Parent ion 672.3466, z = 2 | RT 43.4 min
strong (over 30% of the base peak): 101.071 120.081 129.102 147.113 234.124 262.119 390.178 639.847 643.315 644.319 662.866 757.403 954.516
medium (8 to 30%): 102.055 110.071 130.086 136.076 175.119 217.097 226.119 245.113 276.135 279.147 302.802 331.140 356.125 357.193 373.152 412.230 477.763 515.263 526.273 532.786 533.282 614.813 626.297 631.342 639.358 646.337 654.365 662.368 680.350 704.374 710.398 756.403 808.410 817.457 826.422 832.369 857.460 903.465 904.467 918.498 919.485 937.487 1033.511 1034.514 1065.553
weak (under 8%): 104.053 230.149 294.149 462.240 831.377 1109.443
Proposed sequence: NFQPFALNHQK [99%]
Chemical formula: C62H90N18O16
Error: +0.3 ppm
Taxon: Mus musculus
Matched peaks: Q immonium 101.071; H immonium 110.071; F immonium 120.081; y1-H2O 129.102; y1-NH3 130.086; y1 147.113; a2 234.124; b2 262.119; b3-NH3 373.152; b3 390.178; y3 412.230; y8++ 477.763; y4 526.273; y9-NH3++ 533.282; y5 639.358; int PFALNH 680.350; y6 710.398; y7 857.460; y8-NH3 937.487; y8 954.516; y9-NH3 1065.553

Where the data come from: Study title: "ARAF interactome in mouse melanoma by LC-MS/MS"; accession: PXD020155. Origin (species): Mus musculus. The sample: strain: NRAS-mutated mouse melanoma cells; material: cultured melanoma cells; medium: HAM F-12 with 10% fetal bovine serum; extract: anti-ARAF immunoprecipitation, on-bead tryptic digest. Peptides were produced with trypsin as the protease. Tandem mass spectra were obtained on Q Exactive HF-X by means of HCD fragmentation.